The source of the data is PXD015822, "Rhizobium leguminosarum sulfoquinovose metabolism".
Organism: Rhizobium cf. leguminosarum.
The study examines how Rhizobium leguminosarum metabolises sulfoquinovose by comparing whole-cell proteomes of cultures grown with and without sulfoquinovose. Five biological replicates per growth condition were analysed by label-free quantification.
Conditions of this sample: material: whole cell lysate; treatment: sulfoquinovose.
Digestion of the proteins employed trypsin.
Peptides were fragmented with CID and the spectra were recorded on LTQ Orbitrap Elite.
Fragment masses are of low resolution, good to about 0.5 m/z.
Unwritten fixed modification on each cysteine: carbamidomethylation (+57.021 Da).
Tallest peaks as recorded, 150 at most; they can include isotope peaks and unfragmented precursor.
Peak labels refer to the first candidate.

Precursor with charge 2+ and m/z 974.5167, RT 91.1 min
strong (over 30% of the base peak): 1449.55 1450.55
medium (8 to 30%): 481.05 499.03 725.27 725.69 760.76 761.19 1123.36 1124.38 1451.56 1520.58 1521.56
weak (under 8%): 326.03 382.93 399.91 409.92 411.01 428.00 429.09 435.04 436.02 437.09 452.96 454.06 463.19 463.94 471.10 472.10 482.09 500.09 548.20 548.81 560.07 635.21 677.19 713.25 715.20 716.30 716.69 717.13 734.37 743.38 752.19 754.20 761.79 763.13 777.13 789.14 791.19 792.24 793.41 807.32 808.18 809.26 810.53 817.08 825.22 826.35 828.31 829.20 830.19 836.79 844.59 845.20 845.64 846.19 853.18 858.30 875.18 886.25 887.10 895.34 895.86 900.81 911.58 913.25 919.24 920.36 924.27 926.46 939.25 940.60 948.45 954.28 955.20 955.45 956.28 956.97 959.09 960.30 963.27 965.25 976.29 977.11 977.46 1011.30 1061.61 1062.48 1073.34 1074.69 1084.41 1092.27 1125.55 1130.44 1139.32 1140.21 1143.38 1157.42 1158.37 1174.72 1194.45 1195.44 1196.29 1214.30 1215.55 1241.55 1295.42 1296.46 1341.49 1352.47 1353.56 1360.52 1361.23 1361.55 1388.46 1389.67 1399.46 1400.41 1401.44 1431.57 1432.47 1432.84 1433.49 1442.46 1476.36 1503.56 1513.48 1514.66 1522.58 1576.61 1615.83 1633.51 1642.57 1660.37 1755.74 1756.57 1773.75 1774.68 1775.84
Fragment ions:
435.04,y3
548.20,y4
791.19,y7
1123.36,y10
1194.45,y11
1295.42,y12
1352.47,y13
1449.55,y14
725.27,y14++
1520.58,y15
760.76,y15++
428.00,b5
499.03,b6
825.22,b10
1157.42,b13
1400.41,b16
1513.48,b17
1773.75,b19
1431.57,y14-H2O
1432.47,y14-NH3
481.05,b6-H2O
635.21,b8-H2O
807.32,b10-H2O
954.28,b11-H2O
1139.32,b13-H2O
471.10,a6
500.09,b6 isotope
792.24,y7 isotope
808.18,b10-H2O isotope
826.35,b10 isotope
955.20,b11-H2O isotope
1124.38,y10 isotope
1140.21,b13-H2O isotope
1158.37,b13 isotope
1195.44,y11 isotope
1353.56,y13 isotope
1450.55,y14 isotope
1514.66,b17 isotope
1521.56,y15 isotope
1774.68,b19 isotope
Suggested sequence: TGVGLAPGTAFGQGGELFLR
Posterior probability: 99%
Alternative assignments: none
Mods: none
Molecular formula: C88H138N24O26
Precursor mass error: -1.3 ppm
Explained intensity: 62%
Backbone bonds with an ion: 10 of 19
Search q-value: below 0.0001
Protein match: Aminotransferase (E0H31_21680, A0A8G2IZ42)
Location: 345-364
Measured neutral mass: 1947.019 Da